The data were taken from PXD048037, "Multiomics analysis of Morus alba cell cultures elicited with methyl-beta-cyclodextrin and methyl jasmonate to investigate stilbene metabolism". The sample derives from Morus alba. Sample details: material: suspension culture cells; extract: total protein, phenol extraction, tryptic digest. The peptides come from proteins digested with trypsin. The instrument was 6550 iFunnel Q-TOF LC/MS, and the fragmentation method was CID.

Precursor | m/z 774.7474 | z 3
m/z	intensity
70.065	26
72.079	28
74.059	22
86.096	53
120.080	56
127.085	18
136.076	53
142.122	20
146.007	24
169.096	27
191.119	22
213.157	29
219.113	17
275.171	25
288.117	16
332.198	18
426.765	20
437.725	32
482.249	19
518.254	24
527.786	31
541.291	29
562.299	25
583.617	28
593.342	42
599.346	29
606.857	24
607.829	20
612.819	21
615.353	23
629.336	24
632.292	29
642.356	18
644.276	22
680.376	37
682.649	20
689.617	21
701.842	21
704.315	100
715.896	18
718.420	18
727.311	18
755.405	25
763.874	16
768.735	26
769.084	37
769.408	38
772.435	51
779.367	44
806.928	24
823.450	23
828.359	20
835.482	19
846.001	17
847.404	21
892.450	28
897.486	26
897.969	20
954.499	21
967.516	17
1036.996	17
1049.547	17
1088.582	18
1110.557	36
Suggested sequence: RPNKPIETYLFALFNENQK
Confidence in the match: 99%
Mods: none | Chemical formula: C107H164N28O30 | Mass error: +1.5 ppm | Backbone bonds with an ion: 11 of 18 | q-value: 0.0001
Assignments: immonium P = 70.07; y1++ = 74.06; immonium L/I = 86.10; immonium F = 120.08; immonium Y = 136.08; FA-CO internal = 191.12; FA internal = 219.11; y2 = 275.17; LFA internal = 332.20; y7-H2O++ = 437.73; y8++ = 482.25; y4 = 518.25; b9-H2O++ = 541.29; b5 = 593.34; y5 = 632.29; b11++ = 680.38; b12++ = 715.90; p-H2O+++ = 768.74; p-NH3+++ = 769.08; b13++ = 772.44; y6 = 779.37; b7 = 835.48; y7 = 892.45; b16++ = 967.52; b18++ = 1088.58; y9 = 1110.56